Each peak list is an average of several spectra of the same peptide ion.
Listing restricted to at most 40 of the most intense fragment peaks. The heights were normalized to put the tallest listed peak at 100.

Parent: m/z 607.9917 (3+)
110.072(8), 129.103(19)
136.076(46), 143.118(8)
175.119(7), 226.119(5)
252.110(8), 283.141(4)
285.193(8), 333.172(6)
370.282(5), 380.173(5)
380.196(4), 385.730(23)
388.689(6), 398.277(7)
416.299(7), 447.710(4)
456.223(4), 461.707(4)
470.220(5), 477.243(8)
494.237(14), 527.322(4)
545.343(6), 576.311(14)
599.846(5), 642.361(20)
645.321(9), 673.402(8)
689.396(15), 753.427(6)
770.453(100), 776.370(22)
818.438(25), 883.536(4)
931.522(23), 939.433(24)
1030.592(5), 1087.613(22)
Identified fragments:
110.07  imm(H)
129.10  y1-18
136.08  imm(Y)
226.12  PQ internal
252.11  HN internal
283.14  PGQ internal
380.17  b7-17(2+)
380.20  b3
385.73  y6(2+)
388.69  b7(2+)
416.30  y3
461.71  b8-17(2+)
470.22  b8(2+)
494.24  b4
545.34  y4
673.40  y5
753.43  y6-17
770.45  y6
776.37  b7
883.54  y7
939.43  b8
Proposed peptides:
1. LEHNPGQYIPQELRK (prob. 99%)
PTMs: none; Monoisotopic mass: 1820.9533 Da; Intensity explained: 62%; Order not fixed by the main ion series: L1-H3, P5-Q7, L13-K15

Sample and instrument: Derived from Escherichia coli. Peptides were fragmented with HCD.